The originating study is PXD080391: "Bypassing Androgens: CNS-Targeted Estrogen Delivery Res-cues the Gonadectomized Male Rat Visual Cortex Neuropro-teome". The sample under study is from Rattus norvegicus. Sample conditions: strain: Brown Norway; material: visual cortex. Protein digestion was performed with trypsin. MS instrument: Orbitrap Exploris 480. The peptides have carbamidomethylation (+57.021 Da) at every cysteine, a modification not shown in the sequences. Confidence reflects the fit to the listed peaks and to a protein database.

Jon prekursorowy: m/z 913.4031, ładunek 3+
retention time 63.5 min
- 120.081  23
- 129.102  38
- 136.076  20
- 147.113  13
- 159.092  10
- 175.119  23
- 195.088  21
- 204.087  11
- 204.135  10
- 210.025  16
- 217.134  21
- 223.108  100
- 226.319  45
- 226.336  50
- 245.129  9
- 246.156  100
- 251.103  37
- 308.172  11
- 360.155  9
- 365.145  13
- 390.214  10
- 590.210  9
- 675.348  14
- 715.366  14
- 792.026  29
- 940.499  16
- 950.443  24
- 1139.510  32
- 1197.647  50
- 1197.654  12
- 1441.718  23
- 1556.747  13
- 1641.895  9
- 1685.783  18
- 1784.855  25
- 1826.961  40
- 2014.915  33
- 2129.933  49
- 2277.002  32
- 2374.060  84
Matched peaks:
120.08,Imm-F
136.08,Imm-Y
159.09,Imm-W
175.12,y1
217.13,int. PF-CO
223.11,a2
245.13,int. PF
246.16,y2
251.10,b2
360.16,int. PFD
365.15,b3
590.21,int. PFDDD
792.03,y20^3
940.50,y8
950.44,y16^2
1197.65,y10
1441.72,y12
1556.75,y13
1685.78,y14
1784.86,y15
2014.92,y17
2129.93,y18
2277.00,y19
2374.06,y20
Rank 1: SYNPFDDDVEDEDTRPAPWKDAR
Match confidence: firm, 99%
PTMs: none
Calculated mass: 2737.1892 Da
Explained intensity: 69%
Bonds covered: 14 of 22
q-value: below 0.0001
Organism: Rattus norvegicus
Observed mass: 2737.187 Da